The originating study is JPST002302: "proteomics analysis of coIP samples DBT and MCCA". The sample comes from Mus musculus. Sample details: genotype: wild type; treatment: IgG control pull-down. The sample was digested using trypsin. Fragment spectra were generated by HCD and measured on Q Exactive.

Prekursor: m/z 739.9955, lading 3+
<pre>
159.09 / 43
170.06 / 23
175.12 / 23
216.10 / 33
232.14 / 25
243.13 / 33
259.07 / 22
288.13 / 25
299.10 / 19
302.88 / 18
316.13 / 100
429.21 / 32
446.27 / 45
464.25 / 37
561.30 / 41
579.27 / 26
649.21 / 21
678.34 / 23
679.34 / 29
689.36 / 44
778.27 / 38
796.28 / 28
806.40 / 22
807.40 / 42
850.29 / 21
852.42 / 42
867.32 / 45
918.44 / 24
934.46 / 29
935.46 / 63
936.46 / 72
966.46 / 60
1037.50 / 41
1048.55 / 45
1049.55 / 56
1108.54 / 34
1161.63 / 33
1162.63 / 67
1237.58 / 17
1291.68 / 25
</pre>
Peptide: EM[Oxidation]EENFALEAANYQDTIGR isolated at M+1, probability 0.90
Molecular formula: C93H141N25O36S
Calculated monoisotopic mass: 2215.9692 Da
Share of listed intensity explained: 37%
Backbone bonds with an ion: 13 of 18
Residues whose order the peaks leave open: E1-N5, T16-I17
Marked peaks: 175.12 is y1 | 232.14 is y2 | 259.07 is b2-18 | 446.27 is y4 | 561.30 is y5 | 649.21 is b5 | 689.36 is y6 | 778.27 is b6-18 | 796.28 is b6 | 850.29 is b7-17 | 852.42 is y7 | 867.32 is b7 | 966.46 is y8 | 1037.50 is y9 | 1108.54 is y10 | 1237.58 is y11